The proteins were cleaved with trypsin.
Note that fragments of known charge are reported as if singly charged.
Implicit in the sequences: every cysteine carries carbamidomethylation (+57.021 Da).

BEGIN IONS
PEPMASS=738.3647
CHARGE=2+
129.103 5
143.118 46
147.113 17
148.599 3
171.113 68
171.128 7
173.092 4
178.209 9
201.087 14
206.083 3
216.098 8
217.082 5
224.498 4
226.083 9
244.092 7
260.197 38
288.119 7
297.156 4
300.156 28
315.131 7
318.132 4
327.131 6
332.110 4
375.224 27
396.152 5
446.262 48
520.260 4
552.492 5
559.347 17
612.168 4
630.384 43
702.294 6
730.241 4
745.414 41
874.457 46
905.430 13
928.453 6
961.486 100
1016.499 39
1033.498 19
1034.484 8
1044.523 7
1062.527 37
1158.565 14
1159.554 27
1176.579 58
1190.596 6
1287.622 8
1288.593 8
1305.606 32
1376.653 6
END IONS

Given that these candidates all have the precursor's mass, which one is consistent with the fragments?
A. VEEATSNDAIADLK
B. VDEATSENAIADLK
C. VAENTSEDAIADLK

VAENTSEDAIADLK, option C.

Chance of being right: 99%
Peak labels: 129.103 y1-18, 143.118 a2, 147.113 y1, 171.113 b2, 173.092 int AE-28, 201.087 int AE, 216.098 int NT, 217.082 int SE, 226.083 int EN-18, 244.092 int EN, 260.197 y2, 300.156 b3, 315.131 int AEN, 318.132 int TSE, 332.110 int SED, 375.224 y3, 446.262 y4, 559.347 y5, 630.384 y6, 745.414 y7, 874.457 y8, 961.486 y9, 1044.523 y10-18, 1062.527 y10, 1158.565 y11-18, 1159.554 y11-17, 1176.579 y11, 1287.622 y12-18, 1288.593 y12-17, 1305.606 y12, 1376.653 y13